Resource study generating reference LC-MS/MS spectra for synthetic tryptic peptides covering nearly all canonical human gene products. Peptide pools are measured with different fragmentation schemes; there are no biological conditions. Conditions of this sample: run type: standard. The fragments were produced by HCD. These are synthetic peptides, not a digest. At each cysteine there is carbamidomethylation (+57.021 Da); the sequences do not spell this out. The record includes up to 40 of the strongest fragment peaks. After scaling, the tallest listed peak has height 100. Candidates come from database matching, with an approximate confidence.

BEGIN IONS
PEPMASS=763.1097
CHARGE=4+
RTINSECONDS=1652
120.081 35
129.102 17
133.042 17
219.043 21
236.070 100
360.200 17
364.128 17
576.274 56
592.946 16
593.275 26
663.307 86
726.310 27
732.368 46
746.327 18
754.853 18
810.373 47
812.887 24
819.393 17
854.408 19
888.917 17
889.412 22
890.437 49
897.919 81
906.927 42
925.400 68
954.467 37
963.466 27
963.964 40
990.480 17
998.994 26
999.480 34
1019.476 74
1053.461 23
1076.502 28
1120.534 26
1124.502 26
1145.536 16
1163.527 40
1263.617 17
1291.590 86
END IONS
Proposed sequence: LSNCRQNTLGHNTQTSIAQDFSSEQGR, 0.90
Molecular formula: C122H197N43O47S
Monoisotopic mass: 3048.4068 Da
Precursor error: +1.0 ppm
Bonds covered: 10 of 26
Assignments:
663.307  y6
897.919  b16-H2O^2
925.400  y8
576.274  y5
810.373  y7
906.927  b16^2
963.964  b17^2 M+1
954.467  b17-H2O^2
120.081  imm(F)
963.466  b17^2
1124.502  y10
1120.534  b20^2
998.994  b18^2
812.887  b14^2
1053.461  y9
854.408  b23^3
360.200  y3
1263.617  b11-H2O
133.042  imm(C(cam))
990.480  b18-NH3^2